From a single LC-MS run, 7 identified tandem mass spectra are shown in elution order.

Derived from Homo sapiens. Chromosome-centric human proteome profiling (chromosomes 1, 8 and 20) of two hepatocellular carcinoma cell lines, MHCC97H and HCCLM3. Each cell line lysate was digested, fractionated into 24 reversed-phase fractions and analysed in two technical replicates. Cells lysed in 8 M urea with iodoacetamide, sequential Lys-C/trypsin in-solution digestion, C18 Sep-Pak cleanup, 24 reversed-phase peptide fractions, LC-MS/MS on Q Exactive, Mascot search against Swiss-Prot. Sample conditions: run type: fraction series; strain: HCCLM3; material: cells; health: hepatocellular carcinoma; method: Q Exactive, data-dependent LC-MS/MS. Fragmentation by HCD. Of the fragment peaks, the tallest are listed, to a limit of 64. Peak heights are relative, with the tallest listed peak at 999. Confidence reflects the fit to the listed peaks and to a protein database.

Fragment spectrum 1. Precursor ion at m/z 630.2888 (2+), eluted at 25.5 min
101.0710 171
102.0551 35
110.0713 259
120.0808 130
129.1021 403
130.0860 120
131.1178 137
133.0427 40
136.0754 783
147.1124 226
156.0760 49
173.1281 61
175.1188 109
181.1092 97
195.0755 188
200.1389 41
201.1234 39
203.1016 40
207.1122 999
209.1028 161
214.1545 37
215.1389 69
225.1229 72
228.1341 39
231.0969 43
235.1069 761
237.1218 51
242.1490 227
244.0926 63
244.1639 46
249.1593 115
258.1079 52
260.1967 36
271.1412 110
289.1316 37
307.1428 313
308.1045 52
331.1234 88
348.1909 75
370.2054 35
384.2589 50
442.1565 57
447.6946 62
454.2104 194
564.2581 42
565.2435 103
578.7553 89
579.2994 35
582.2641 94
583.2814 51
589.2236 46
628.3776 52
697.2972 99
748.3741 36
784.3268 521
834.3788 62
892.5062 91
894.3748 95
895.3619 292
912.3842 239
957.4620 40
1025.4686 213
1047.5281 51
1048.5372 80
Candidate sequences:
1. AYLQSDQFC[+57.0215]K 99%
Assigned peaks: imm(Q) (101.0710), imm(F) (120.0808), y1-H2O (129.1021), y1-NH3 (130.0860), imm(C(cam)) (133.0427), imm(Y) (136.0754), y1 (147.1124), a2 (207.1122), internal LQ-CO (214.1545), b2 (235.1069), internal LQ (242.1490), internal DQ (244.0926), y2-H2O (289.1316), y2 (307.1428), internal FC[+57.0215] (308.1045), internal QSD (331.1234), b3 (348.1909), y7-H2O++ (447.6946), y3 (454.2104), y4-H2O (564.2581), y4-NH3 (565.2435), y4 (582.2641), y5 (697.2972), y6 (784.3268), y7-H2O (894.3748), y7-NH3 (895.3619), y7 (912.3842), y8 (1025.4686)

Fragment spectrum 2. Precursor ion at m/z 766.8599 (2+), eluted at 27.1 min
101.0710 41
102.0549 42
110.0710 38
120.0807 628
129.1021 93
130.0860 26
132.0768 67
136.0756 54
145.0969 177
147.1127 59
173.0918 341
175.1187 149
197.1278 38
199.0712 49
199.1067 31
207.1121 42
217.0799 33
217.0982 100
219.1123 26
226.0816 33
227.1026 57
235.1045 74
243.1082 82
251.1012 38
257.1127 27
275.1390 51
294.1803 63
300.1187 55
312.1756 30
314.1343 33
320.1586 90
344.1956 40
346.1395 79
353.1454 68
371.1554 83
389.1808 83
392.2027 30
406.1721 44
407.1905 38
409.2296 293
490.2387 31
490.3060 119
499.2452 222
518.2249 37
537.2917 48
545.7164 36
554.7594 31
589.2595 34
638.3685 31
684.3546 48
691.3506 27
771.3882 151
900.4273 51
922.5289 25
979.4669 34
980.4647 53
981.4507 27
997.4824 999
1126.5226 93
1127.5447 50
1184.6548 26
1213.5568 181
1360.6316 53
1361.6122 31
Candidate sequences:
1. TAFSEPESFQPHR 99%
Assigned peaks: imm(Q) (101.0710), imm(E) (102.0549), imm(H) (110.0710), imm(F) (120.0807), a2 (145.0969), b2 (173.0918), y1 (175.1187), internal SE-H2O (199.0712), internal EP-CO (199.1067), internal SE (217.0799), internal AF (219.1123), internal EP (227.1026), y2 (312.1756), internal SEP (314.1343), b3 (320.1586), b4-H2O (389.1808), y3-NH3 (392.2027), b4 (407.1905), y3 (409.2296), y8-H2O++ (490.2387), y8++ (499.2452), b5-H2O (518.2249), y4 (537.2917), y9-H2O++ (554.7594), internal PESFQ (589.2595), y5 (684.3546), y6 (771.3882), y7 (900.4273), y8-H2O (979.4669), y8-NH3 (980.4647), y8 (997.4824), y9 (1126.5226), y10 (1213.5568), y11 (1360.6316)

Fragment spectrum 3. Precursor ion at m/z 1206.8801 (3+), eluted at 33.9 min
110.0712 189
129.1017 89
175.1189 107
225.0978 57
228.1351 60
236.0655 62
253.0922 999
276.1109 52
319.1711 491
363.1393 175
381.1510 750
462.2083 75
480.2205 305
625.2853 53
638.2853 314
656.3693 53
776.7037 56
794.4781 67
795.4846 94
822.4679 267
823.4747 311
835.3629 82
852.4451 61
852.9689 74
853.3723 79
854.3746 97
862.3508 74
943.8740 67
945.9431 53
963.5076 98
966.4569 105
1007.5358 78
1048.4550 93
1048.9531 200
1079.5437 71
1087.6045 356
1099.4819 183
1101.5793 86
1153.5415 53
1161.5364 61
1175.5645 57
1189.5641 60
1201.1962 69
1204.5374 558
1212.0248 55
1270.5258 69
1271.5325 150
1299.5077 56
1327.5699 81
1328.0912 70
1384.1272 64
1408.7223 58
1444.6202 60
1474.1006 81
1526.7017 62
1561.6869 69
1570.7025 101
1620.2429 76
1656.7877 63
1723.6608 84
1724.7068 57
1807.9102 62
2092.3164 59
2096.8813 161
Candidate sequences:
1. DHQVSNTALLNTQTPIYGTEHNSENTDFGDSGR 90%
Assigned peaks: imm(H) (110.0712), y1 (175.1189), a2 (225.0978), internal QV (228.1351), b2 (253.0922), y3 (319.1711), b3-H2O (363.1393), b3 (381.1510), b4-H2O (462.2083), b4 (480.2205), y6 (638.2853), b8-H2O (835.3629), b8 (853.3723), y8 (854.3746), b9 (966.4569), y19++ (1048.4550), y19++ M+1 (1048.9531), b10 (1079.5437), b11-H2O (1175.5645), p-NH3+++ (1201.1962), y22-H2O++ (1204.5374), y23++ (1270.5258), y28++ (1526.7017), y29-NH3++ (1561.6869)

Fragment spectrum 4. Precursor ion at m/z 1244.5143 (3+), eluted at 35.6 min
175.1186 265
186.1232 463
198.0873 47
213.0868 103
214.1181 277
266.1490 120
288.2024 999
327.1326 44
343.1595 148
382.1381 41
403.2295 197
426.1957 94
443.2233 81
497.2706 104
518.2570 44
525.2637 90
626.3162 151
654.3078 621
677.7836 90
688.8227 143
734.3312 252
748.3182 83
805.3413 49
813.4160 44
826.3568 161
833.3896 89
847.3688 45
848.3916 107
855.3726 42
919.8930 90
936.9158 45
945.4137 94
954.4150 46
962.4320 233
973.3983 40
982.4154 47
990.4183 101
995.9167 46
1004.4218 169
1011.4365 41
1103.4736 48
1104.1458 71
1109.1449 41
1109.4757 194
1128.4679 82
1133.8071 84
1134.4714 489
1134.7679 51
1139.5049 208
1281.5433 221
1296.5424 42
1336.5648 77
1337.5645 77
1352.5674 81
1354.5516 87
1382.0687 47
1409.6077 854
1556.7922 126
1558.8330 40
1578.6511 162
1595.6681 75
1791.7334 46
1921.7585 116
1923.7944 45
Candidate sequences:
1. [+43.0058]-KNVEMVEGDQGQMC[+57.0215]INMEWGAFGDNGC[+57.0215]LDDIR 90%
Assigned peaks: y1 (175.1186), internal NV-CO (186.1232), internal NV (214.1181), y2 (288.2024), internal NVE (343.1595), y3 (403.2295), y4 (518.2570), y7 (848.3916), y8-NH3 (945.4137), y8 (962.4320), b17-NH3++ (995.9167), b17++ (1004.4218), y10 (1134.4714), y11 (1281.5433), y13 (1409.6077), y14-NH3 (1578.6511)

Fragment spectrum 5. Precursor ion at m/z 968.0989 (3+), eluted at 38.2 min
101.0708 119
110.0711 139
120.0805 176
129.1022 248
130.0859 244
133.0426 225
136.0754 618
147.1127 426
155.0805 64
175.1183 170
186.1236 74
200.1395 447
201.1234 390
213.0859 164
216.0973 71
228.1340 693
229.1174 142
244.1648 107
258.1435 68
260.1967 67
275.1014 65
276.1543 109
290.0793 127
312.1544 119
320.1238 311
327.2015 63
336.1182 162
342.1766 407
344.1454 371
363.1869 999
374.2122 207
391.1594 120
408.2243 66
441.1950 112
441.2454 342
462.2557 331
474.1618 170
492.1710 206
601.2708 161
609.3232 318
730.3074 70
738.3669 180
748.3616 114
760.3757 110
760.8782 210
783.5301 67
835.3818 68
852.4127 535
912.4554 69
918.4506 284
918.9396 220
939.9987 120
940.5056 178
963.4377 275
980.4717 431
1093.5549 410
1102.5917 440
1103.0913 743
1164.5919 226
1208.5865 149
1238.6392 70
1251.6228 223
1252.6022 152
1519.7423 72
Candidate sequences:
1. NLNVC[+57.0215]ESQSLDSGSC[+57.0215]SALQNEFVSEK 99%
Assigned peaks: imm(Q) (101.0708), imm(F) (120.0805), y1-H2O (129.1022), y1-NH3 (130.0859), imm(C(cam)) (133.0426), y1 (147.1127), a2 (200.1395), internal SL (201.1234), internal SQ (216.0973), b2 (228.1340), internal LD (229.1174), y2-H2O (258.1435), y2 (276.1543), internal C[+57.0215]E (290.0793), internal LNV (327.2015), b3 (342.1766), y3 (363.1869), internal NEF (391.1594), b4 (441.2454), y4 (462.2557), b5 (601.2708), y5 (609.3232), y6 (738.3669), y7-NH3 (835.3818), y7 (852.4127), y8-NH3 (963.4377), y8 (980.4717), y9 (1093.5549), y10 (1164.5919), y11 (1251.6228)

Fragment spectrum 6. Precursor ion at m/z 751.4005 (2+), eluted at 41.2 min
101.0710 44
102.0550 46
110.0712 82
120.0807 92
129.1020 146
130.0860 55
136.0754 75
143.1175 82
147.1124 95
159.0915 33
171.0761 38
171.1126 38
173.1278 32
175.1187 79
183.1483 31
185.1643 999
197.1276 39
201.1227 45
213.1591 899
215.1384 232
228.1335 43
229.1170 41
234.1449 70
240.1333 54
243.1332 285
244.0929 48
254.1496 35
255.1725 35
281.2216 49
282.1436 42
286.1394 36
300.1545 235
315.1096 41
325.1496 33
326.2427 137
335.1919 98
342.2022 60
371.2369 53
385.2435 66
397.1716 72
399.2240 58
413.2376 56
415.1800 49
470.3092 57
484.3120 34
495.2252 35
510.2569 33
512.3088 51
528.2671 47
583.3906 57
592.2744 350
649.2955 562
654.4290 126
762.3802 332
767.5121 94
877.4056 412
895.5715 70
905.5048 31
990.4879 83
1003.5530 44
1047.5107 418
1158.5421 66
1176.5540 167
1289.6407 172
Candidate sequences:
1. LVLEGIDLGPC[+57.0215]TSK 99%
Assigned peaks: imm(E) (102.0550), y1-H2O (129.1020), y1-NH3 (130.0860), internal GI-CO (143.1175), y1 (147.1124), internal GI (171.1126), a2 (185.1643), internal ID-CO (201.1227), b2 (213.1591), internal LE-CO (215.1384), internal ID (229.1170), y2 (234.1449), internal LE (243.1332), internal LEG-H2O (282.1436), internal GID (286.1394), internal LEG (300.1545), internal GPC[+57.0215] (315.1096), b3 (326.2427), y3 (335.1919), internal VLE (342.2022), internal VLEG (399.2240), internal LEGI (413.2376), internal EGID (415.1800), a5 (484.3120), y4 (495.2252), b5 (512.3088), y5 (592.2744), y6 (649.2955), y7 (762.3802), y8 (877.4056), y9 (990.4879), y10 (1047.5107), y11-H2O (1158.5421), y11 (1176.5540), y12 (1289.6407)

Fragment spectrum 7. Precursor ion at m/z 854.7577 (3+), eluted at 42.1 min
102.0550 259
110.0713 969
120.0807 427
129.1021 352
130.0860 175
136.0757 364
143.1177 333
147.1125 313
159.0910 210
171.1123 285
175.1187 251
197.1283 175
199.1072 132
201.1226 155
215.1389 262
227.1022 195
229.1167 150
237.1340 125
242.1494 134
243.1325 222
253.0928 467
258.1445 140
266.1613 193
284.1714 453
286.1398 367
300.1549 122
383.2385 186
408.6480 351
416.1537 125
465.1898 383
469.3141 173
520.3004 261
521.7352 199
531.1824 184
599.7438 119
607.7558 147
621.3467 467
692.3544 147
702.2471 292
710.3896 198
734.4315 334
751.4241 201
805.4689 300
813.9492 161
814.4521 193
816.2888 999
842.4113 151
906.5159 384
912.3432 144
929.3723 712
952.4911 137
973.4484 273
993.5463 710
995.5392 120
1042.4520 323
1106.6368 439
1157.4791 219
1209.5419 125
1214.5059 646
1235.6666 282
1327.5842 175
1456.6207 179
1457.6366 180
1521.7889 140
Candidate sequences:
1. HDYDGNNLLDGLELSTAITHVHK 99%
Assigned peaks: imm(E) (102.0550), imm(H) (110.0713), y1-H2O (129.1021), y1-NH3 (130.0860), imm(Y) (136.0757), internal GL-CO (143.1177), y1 (147.1125), internal GL (171.1123), internal IT-H2O (197.1283), internal LS (201.1226), internal IT (215.1389), internal LD (229.1167), internal HV (237.1340), internal LE (243.1325), b2 (253.0928), y2-H2O (266.1613), y2 (284.1714), internal LDG (286.1398), internal GLE (300.1549), y3 (383.2385), b7++ (408.6480), b3 (416.1537), b8++ (465.1898), y4 (520.3004), b9++ (521.7352), b4 (531.1824), b11++ (607.7558), y5 (621.3467), b6 (702.2471), y6 (734.4315), y7 (805.4689), b7 (816.2888), y8 (906.5159), b8-NH3 (912.3432), b8 (929.3723), y9 (993.5463), b9 (1042.4520), y10 (1106.6368), b10 (1157.4791), b11 (1214.5059), y11 (1235.6666), b12 (1327.5842), b13 (1456.6207), b13 M+1 (1457.6366)